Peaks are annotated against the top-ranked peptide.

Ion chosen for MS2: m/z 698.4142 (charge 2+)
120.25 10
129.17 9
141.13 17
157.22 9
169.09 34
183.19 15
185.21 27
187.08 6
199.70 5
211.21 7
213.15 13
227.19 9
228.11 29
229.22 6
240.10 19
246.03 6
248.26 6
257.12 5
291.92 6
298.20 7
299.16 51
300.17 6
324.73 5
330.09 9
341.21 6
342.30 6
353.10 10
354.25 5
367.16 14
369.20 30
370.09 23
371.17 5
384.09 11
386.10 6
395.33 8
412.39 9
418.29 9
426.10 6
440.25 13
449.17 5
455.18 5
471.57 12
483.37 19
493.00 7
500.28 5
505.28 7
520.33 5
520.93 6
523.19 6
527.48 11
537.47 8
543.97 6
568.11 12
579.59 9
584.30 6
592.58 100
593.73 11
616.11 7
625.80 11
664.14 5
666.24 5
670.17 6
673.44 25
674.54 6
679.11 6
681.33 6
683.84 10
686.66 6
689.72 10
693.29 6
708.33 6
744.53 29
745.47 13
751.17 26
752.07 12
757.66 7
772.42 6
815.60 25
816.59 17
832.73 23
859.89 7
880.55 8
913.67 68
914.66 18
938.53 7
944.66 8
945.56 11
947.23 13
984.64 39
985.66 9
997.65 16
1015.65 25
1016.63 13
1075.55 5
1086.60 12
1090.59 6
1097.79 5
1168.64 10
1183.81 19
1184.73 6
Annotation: 248.26 is y2 +TK; 913.67 is y9; 984.64 is y10 +A; 493.00 is y10++; 1097.79 is y11 +L; 1168.64 is y12 +A; 228.11 is b2 +LN; 299.16 is b3 +A; 412.39 is b4 +L; 483.37 is b5 +A; 129.17 is y1-H2O; 211.21 is b2-NH3; 395.33 is b4-NH3; 689.72 is p-H2O++; 914.66 is y9 isotope; 985.66 is y10 isotope
Peptide matches:
#1 LNALAPAILAAETK (prob. 0.99)
Modified residues: none | Formula: C63H110N16O19 | Theoretical neutral mass: 1394.8133 Da | Precursor mass error: +0.4 ppm | Explained intensity: 23% | Cleavages seen: 5 of 13 | Taxon: Methylorubrum extorquens | Order taken from the database: L1-N2, P6-E12, T13-K14

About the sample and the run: Species sampled: Methylorubrum extorquens PA1. Sample conditions: strain: PA1; material: bacterial cells; setting: in planta (Arabidopsis thaliana phyllosphere). Digestion was done with trypsin. Which instrument and fragmentation? Orbitrap Fusion and HCD. Expect fragment mass errors of up to 0.5 m/z.